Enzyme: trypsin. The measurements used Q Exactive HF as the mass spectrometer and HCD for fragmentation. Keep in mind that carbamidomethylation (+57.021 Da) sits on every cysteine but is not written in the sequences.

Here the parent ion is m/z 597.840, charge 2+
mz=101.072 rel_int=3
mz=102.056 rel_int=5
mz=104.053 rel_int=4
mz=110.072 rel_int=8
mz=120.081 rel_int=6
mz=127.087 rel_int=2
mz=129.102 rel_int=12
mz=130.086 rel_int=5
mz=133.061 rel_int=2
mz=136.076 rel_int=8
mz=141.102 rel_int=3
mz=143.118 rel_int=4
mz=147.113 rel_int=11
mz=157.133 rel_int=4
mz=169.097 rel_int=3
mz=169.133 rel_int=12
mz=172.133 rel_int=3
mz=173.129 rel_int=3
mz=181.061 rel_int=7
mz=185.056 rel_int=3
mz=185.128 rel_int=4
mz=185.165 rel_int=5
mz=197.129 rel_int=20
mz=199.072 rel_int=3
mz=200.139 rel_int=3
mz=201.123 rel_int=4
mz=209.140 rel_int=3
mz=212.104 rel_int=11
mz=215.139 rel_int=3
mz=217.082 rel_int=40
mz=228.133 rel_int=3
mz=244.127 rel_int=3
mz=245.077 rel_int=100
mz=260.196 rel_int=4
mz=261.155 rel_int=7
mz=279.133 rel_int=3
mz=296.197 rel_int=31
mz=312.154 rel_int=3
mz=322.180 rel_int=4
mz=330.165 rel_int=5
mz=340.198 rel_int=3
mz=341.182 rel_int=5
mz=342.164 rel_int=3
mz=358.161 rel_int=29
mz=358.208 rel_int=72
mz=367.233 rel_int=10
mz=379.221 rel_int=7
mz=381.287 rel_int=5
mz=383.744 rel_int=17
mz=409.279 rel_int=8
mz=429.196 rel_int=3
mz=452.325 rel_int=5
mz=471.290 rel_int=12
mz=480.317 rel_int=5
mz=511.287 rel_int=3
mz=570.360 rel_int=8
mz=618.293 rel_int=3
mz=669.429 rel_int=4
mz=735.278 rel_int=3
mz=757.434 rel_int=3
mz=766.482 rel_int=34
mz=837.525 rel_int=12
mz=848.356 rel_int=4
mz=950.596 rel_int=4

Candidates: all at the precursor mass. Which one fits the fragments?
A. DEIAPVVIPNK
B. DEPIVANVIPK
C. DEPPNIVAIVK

A

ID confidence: very high
Assignments: 102.056 [immonium E], 129.102 [y1-H2O], 130.086 [y1-NH3], 141.102 [internal AP-CO], 147.113 [y1], 157.133 [internal IA-CO], 169.097 [internal AP], 169.133 [internal PV-CO], 185.128 [internal IA], 197.129 [internal PV], 212.104 [internal PN], 217.082 [a2], 244.127 [y2-NH3], 245.077 [b2], 261.155 [y2], 296.197 [internal PVV], 330.165 [a3], 340.198 [y3-H2O], 341.182 [y3-NH3], 358.161 [b3], 358.208 [y3], 367.233 [internal APVV], 383.744 [y7++], 409.279 [internal PVVI], 429.196 [b4], 471.290 [y4], 570.360 [y5], 669.429 [y6], 766.482 [y7], 837.525 [y8], 950.596 [y9]